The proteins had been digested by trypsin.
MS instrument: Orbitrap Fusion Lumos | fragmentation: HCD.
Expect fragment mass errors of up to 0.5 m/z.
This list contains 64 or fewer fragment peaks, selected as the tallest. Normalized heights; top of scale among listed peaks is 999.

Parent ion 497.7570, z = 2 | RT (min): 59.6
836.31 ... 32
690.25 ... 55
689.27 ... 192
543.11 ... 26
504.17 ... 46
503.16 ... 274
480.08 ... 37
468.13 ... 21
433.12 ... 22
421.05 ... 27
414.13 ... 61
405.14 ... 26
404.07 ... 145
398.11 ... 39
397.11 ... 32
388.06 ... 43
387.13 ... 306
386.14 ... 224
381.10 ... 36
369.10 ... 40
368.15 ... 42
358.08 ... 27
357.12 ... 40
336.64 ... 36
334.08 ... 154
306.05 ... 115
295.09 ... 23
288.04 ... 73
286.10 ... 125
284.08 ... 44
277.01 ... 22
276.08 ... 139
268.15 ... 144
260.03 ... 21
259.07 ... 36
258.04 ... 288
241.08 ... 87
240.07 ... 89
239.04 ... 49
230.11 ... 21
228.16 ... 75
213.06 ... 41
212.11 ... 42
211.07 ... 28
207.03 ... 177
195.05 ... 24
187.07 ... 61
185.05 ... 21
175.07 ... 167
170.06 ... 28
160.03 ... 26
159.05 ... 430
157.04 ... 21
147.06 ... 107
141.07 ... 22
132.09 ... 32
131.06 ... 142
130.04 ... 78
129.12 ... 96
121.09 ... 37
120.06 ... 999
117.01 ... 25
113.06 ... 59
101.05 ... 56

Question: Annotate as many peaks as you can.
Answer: y1 = 147.06, y2 = 276.08, y3 = 404.07, y4 = 503.16, y5 = 689.27, y6 = 836.31, b3 = 306.05, y1-H2O = 129.12, y2-H2O = 258.04, y3-H2O = 386.14, y3-NH3 = 387.13, b2-H2O = 141.07, b3-H2O = 288.04, a2 = 131.06, imm. F = 120.06, imm. W = 159.05, y3-NH3 13C = 388.06, y3 13C = 405.14, y4 13C = 504.17, y5 13C = 690.25

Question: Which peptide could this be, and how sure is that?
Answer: ASFWVQEK
Reliability: 0.99